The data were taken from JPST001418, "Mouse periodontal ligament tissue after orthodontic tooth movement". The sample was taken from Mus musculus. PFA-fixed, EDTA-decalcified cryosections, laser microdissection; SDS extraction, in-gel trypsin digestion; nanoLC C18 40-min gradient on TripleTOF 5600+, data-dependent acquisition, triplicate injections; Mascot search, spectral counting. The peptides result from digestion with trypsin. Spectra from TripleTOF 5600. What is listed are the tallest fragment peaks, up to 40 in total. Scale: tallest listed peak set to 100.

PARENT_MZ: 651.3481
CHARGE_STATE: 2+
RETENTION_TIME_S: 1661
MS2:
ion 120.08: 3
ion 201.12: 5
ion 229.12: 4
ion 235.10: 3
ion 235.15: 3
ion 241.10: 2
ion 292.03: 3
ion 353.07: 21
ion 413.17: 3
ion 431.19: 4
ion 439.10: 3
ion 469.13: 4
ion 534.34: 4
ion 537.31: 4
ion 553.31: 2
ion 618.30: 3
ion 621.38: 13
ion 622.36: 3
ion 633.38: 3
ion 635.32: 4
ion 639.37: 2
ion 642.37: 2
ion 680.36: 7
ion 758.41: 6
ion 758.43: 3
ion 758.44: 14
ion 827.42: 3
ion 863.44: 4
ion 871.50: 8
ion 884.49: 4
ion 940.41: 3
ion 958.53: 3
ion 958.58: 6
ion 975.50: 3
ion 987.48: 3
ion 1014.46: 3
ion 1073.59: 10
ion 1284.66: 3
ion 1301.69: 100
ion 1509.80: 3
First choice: DLDSLHSFVLR - secure
PTMs: none
Elemental formula: C58H92N16O18
Precursor mass error: +3.1 ppm
Explained intensity: 56%
Order not fixed by the main ion series: D1-L2, F8-R11
Interpreted peaks: [(120.08, "imm F"), (201.12, "a(2)"), (229.12, "b(2)"), (413.17, "b(4)-H2O"), (431.19, "b(4)"), (534.34, "y(4)"), (621.38, "y(5)"), (758.43, "y(6)"), (871.50, "y(7)"), (958.53, "y(8)"), (1073.59, "y(9)"), (1301.69, "precursor")]